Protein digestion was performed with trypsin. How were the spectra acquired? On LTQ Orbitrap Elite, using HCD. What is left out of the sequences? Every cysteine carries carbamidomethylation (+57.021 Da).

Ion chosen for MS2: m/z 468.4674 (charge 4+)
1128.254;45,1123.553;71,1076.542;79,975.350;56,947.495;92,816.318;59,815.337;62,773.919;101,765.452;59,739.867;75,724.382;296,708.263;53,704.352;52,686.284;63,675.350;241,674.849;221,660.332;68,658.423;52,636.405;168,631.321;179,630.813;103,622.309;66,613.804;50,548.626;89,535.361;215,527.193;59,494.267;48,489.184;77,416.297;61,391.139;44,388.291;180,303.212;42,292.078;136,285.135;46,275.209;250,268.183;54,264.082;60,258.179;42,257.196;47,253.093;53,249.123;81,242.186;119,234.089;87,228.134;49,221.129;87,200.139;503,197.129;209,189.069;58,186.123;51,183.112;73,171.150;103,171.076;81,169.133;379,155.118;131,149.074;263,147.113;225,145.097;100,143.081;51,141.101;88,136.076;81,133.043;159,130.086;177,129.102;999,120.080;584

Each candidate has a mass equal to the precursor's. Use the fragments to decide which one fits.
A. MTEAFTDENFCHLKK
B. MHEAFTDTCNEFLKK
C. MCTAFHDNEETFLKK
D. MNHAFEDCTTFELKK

The answer is MCTAFHDNEETFLKK, option C. Count of matched b and y ions: 3 for A, 5 for B, 13 for C and 4 for D.

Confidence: 99%
Interpreted peaks:
147.113 → y1
275.209 → y2
388.291 → y3
535.361 → y4
268.183 → y4 2+
636.405 → y5
765.452 → y6
1123.553 → y9
630.813 → y10 2+
704.352 → y11 2+
739.867 → y12 2+
292.078 → b2
489.184 → b8 2+
129.102 → y1-H2O
130.086 → y1-NH3
257.196 → y2-H2O
258.179 → y2-NH3
622.309 → y10-NH3 2+
264.082 → a2
120.080 → imm(F)
133.043 → imm(C(cam))